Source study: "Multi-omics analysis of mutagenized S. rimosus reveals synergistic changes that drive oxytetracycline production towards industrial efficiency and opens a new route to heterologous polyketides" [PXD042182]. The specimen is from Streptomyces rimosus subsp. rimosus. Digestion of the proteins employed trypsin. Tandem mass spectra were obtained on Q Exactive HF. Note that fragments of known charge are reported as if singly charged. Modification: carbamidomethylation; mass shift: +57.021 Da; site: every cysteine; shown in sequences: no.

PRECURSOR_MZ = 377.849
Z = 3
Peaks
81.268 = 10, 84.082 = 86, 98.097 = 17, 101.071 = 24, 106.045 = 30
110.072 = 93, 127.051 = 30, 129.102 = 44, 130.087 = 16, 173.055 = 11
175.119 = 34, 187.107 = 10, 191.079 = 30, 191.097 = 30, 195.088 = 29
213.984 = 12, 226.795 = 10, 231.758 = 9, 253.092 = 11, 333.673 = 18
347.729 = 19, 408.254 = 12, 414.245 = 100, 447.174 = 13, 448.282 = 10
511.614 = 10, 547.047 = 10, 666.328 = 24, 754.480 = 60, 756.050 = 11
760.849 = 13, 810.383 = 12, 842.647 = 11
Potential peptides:
  GDVGHHDPAAR: probable
Elemental formula: C46H70N18O16 | Theoretical neutral mass: 1130.5217 Da | Share of listed intensity explained: 34% | Bond coverage: 4 of 10 | Source protein: D-alanyl-D-alanine-carboxypeptidase/endopeptidase AmpH (ampH2, A0ABY3ZBN5) | Residues: 89-99 | Observed mass: 1130.525 Da | Residues the ladder does not order: G1-D2, V3-H5, H6-D7, P8-A10
Annotation:
* 414.25 = y4
* 110.07 = imm H
* 175.12 = y1
* 666.33 = y6
* 333.67 = y6^2
* 447.17 = int(GHHD)
* 173.06 = b2